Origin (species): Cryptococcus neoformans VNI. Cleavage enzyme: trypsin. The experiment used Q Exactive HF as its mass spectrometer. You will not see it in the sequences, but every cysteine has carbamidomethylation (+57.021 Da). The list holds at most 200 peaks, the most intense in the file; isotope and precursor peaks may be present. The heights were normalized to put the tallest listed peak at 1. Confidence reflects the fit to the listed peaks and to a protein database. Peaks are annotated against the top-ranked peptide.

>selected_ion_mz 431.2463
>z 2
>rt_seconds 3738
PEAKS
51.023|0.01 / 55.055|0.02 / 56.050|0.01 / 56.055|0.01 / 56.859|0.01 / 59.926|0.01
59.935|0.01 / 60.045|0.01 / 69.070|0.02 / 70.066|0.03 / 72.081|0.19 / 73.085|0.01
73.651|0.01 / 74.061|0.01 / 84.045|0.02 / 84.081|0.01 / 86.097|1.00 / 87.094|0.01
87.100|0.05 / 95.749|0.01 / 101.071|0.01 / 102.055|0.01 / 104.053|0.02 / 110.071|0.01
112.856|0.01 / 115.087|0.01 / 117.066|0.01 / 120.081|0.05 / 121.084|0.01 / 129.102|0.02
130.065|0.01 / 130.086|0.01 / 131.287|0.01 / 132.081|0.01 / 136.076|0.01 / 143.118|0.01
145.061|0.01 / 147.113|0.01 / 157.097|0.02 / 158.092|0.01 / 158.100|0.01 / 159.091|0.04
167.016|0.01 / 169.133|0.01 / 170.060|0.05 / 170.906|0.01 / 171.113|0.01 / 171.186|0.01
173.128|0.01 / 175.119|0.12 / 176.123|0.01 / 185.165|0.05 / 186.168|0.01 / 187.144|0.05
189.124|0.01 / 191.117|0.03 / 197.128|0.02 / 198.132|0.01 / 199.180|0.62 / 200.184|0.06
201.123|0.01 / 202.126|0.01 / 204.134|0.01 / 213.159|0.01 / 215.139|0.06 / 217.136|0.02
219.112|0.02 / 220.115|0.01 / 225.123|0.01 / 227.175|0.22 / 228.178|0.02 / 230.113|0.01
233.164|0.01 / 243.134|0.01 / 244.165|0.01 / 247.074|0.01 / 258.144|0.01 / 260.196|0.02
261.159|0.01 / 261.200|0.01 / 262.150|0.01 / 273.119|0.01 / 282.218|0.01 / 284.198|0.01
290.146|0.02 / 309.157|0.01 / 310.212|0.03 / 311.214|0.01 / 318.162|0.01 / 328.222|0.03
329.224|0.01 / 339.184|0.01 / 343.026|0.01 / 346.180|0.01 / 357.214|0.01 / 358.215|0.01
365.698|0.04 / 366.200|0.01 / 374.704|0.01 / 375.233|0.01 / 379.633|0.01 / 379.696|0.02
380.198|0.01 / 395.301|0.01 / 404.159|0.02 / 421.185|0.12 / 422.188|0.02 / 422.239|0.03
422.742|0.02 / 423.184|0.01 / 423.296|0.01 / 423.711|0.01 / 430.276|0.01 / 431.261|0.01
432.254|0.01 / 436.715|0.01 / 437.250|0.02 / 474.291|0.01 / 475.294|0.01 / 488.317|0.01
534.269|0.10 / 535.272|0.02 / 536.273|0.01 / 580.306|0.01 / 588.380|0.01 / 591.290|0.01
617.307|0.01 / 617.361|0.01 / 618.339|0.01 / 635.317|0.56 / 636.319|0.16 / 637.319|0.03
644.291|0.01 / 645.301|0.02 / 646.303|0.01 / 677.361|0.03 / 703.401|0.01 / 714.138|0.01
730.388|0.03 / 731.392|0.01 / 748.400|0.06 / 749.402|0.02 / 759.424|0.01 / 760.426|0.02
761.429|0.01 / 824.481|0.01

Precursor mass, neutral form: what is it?
It comes to 860.478 Da, via (m/z − 1.00728) × 2.

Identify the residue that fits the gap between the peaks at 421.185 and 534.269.
The gap comes to 113.084. The residue that fits is leucine or isoleucine (L/I), residue mass 113.084.

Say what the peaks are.
74.06 [imm(T)], 86.10 [imm(L/I)], 87.10 [imm(L/I) M+1], 104.05 [imm(M)], 158.09 [y1-NH3], 175.12 [y1], 176.12 [y1 M+1], 187.14 [int LT-CO], 197.13 [int LT-H2O], 198.13 [int LT-H2O M+1], 199.18 [a2], 200.18 [a2 M+1], 215.14 [int LT], 227.18 [b2], 228.18 [b2 M+1], 247.07 [int MD], 273.12 [y2-NH3], 290.15 [y2], 309.16 [y5-H2O 2+], 310.21 [b3-H2O], 311.21 [b3-H2O M+1], 318.16 [y5 2+], 328.22 [b3], 329.22 [b3 M+1], 346.18 [int TIM], 365.70 [y6-H2O 2+], 366.20 [y6-H2O 2+ M+1], 374.70 [y6 2+], 404.16 [y3-NH3], 421.19 [y3], 422.19 [y3 M+1], 422.24 [precursor-H2O 2+], 422.74 [precursor-H2O 2+ M+1], 423.30 [b4-H2O], 534.27 [y4], 535.27 [y4 M+1], 536.27 [y4 M+2], 617.31 [y5-H2O], 635.32 [y5], 636.32 [y5 M+1], 637.32 [y5 M+2], 730.39 [y6-H2O], 731.39 [y6-H2O M+1], 748.40 [y6], 749.40 [y6 M+1]

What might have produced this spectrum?
ILTIMDR (confidence 99%)

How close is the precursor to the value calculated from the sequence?
Error -1.1 ppm vs. calculated m/z 431.2468.

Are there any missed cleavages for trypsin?
Count: 0.

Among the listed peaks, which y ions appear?
y1, y2, y3, y4, y5 and y6.